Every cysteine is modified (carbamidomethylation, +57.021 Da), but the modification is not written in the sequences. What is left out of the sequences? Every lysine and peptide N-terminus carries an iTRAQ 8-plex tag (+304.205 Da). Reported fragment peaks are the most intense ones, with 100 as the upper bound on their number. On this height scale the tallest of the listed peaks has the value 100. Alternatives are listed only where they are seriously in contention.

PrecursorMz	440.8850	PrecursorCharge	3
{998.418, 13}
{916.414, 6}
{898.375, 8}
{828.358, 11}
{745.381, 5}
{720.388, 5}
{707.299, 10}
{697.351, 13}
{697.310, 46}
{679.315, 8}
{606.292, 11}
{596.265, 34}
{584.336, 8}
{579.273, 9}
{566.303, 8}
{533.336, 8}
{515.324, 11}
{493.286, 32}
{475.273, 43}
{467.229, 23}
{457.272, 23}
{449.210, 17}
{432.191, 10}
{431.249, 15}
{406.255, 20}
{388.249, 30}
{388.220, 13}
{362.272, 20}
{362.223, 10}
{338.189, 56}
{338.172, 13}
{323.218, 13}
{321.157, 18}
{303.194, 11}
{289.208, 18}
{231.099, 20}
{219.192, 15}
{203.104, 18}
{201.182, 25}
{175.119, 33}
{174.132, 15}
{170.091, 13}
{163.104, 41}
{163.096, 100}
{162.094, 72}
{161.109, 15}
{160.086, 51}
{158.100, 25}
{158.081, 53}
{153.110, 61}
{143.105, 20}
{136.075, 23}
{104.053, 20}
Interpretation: TSMTEEYR
Conf.: very strong
PTMs: only the fixed ones | Share of listed intensity explained: 32% | Source protein: K Homology domain-containing protein (KHSRP, A0ABI8ASL3) | Residues: 146-153 | Precursor neutral mass: 1319.633 Da | Residues whose order the peaks leave open: none
Peak labels: y2 (338.189), y5 (697.310), b2-H2O (475.273), y4 (596.265), y1 (175.119), b2 (493.286), Y immonium (136.075), y3 (467.229), M immonium (104.053), b1 (406.255), y2-NH3 (321.157), y3-H2O (449.210), y6 (828.358), y5-H2O (679.315), y7-NH3 (898.375)

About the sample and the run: Source species: Felis catus. The sample: time: 7 days post-infection. The peptides come from proteins digested with trypsin. Instrument: TripleTOF 5600.